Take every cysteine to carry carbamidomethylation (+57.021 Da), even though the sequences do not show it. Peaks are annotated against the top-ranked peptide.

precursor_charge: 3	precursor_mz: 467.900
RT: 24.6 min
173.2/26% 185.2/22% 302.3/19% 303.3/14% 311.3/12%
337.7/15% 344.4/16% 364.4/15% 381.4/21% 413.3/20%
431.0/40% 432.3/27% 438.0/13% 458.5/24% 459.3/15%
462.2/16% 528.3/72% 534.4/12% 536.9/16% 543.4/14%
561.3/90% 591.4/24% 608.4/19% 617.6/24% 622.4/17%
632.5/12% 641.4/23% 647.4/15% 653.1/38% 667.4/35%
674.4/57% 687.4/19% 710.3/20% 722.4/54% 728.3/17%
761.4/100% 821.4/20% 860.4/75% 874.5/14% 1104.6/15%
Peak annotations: 337.7 (y5²⁺), 381.4 (y6²⁺), 413.3 (b4), 432.3 (y3), 438.0 (y7²⁺), 462.2 (parent-H2O³⁺), 528.3 (b5), 543.4 (y4-H2O), 561.3 (y4), 608.4 (y10-H2O²⁺), 617.6 (y10²⁺), 641.4 (b6), 653.1 (y11²⁺), 674.4 (y5), 710.3 (b7-H2O), 728.3 (b7), 761.4 (y6), 874.5 (y7), 1104.6 (y9)
Matches:
1. PAEDDISIEEKR (99%)
Chemical formula: C58H96N16O24
Matched intensity: 55%
Backbone bonds with an ion: 9 of 11
Neutral mass: 1400.678 Da

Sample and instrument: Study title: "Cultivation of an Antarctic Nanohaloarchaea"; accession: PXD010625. The sample: run type: fraction series; organism: Candidatus Nanohaloarchaeum antarcticus with Halorubrum lacusprofundi (enrichment co-culture); material: cells (whole cell protein extract); extract: SDS-PAGE gel slice, in-gel trypsin digest; fraction: gel slice below 52 kDa. Protein digestion was performed with trypsin. Acquired on Orbitrap Fusion Lumos. Fragment masses are of low resolution, good to about 0.5 m/z.